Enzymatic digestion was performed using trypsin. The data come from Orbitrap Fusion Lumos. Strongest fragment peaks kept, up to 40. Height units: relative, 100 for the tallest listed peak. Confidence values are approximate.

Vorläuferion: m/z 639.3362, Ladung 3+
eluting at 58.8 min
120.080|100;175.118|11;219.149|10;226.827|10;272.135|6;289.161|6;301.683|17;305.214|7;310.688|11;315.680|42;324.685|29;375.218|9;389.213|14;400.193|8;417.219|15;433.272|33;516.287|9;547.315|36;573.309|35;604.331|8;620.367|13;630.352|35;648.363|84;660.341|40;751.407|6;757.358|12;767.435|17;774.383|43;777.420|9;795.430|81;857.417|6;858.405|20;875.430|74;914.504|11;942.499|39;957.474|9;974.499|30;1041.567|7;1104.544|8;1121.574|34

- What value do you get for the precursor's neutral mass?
  1914.987 Da, where the mass equals 3 times (m/z − 1.00728).

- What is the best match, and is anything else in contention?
  [TMTpro]-QNTFFVTNSGVQNR
Certainty: firm, 99%

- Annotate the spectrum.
  120.080 [imm. F], 175.118 [y1], 272.135 [y2-NH3], 289.161 [y2], 305.214 [tag ion], 400.193 [y3-NH3], 417.219 [y3], 433.272 [b1], 516.287 [y4], 547.315 [b2], 573.309 [y5], 620.367 [a3], 630.352 [b3-H2O], 648.363 [b3], 660.341 [y6], 757.358 [y7-NH3], 767.435 [a4], 774.383 [y7], 777.420 [b4-H2O], 795.430 [b4], 857.417 [y8-H2O], 858.405 [y8-NH3], 875.430 [y8], 914.504 [a5], 942.499 [b5], 957.474 [y9-NH3], 974.499 [y9], 1041.567 [b6], 1104.544 [y10-NH3], 1121.574 [y10]

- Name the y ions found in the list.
  y1, y2, y3, y4, y5, y6, y7, y8, y9 and y10.